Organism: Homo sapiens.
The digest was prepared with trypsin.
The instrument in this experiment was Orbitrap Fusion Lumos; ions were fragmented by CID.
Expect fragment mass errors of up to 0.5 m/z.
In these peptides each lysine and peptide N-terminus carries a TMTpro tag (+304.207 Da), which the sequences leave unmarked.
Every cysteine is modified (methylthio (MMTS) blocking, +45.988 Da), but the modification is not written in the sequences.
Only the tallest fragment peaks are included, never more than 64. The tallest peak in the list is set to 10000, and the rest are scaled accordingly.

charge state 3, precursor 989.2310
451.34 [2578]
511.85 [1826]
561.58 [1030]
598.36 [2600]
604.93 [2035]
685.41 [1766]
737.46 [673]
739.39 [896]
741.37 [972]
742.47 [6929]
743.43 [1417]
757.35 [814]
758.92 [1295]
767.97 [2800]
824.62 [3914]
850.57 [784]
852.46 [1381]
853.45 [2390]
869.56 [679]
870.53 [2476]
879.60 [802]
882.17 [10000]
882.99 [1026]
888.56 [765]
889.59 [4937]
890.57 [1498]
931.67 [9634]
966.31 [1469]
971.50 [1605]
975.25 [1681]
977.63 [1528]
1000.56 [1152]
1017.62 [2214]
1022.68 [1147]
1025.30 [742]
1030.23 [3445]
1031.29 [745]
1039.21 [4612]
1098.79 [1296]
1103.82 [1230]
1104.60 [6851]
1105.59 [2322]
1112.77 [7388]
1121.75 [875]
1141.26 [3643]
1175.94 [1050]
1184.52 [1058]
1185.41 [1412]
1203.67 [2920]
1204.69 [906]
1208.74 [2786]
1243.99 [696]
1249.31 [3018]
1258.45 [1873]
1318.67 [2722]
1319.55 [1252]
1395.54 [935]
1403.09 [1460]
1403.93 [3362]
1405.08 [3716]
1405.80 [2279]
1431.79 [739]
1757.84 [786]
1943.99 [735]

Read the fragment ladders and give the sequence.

The precursor's neutral mass is 2964.671 Da, given m/z 989.2310 and charge 3+.

y-ion ladder, read starting at the C-terminus, from H2O plus a proton (19.018):
y1 451.34: +432.32 = K(+304.21)
y2 598.36: +147.02 = F
y3 685.41: +87.05 = S
y4 742.47: +57.06 = G
y5 889.59: +147.12 = F
y6 1017.62: +128.03 = Q
y7 1104.60: +86.98 = S
y8 1203.67: +99.07 = V
y9 1318.67: +115.00 = D
y10 1431.79: +113.12 = L/I
y? 1757.84: +326.05 = tentatively Y + Y
y? 1943.99: +186.15 = a mass that would fit W, or A + D, or E + G, or S + V
Gap between the last y ion and the whole peptide (MH+): 1021.69 = a gap, left open

In the b series, reading runs from the N-terminus and begins at a proton (1.007):
b1 737.46: +736.45 = K(+304.21) with the terminal +304.21
b2 850.57: +113.11 = L/I
b4 1022.68: +172.11 = a mass that would fit A + T, or D + G
b5 1121.75: +99.07 = V
b6 1208.74: +86.99 = S

From these steps alone: KL[172.11 Da]VS[326.05 Da]LDVSQFGSFK. Leu and Ile weigh the same, so both are written L.

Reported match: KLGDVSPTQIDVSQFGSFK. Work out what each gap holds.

GD weighs 172.048, for the gap of 172.11.
PTQ weighs 326.159, for the gap of 326.05.
The peptide's calculated mass is 2964.674 Da.

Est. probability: 0.99
Identified fragments:
m/z 451.34: y1
m/z 511.85: b4(2+)
m/z 561.58: b5(2+)
m/z 598.36: y2
m/z 604.93: b6(2+)
m/z 685.41: y3
m/z 737.46: b1
m/z 742.47: y4
m/z 743.43: y4+i
m/z 758.92: b9-18(2+)
m/z 767.97: b9(2+)
m/z 824.62: b10(2+)
m/z 850.57: b2
m/z 870.53: y13-18(2+)
m/z 879.60: a3 or y13(2+)
m/z 882.17: b11(2+)
m/z 889.59: y5
m/z 931.67: b12(2+)
m/z 966.31: b13-18(2+)
m/z 975.25: b13(2+)
m/z 1000.56: y6-17
m/z 1017.62: y6
m/z 1022.68: b4
m/z 1030.23: y16(2+)
m/z 1039.21: b14(2+)
m/z 1103.82: b15-18(2+) or b5-18
m/z 1104.60: y7
m/z 1105.59: y7+i
m/z 1112.77: b15(2+)
m/z 1121.75: b5
m/z 1141.26: b16(2+)
m/z 1184.52: b17(2+)
m/z 1203.67: y8
m/z 1204.69: y8+i
m/z 1208.74: b6
m/z 1249.31: b18-18(2+)
m/z 1258.45: b18(2+)
m/z 1318.67: y9
m/z 1319.55: y9+i
m/z 1431.79: y10
m/z 1757.84: y13
m/z 1943.99: y15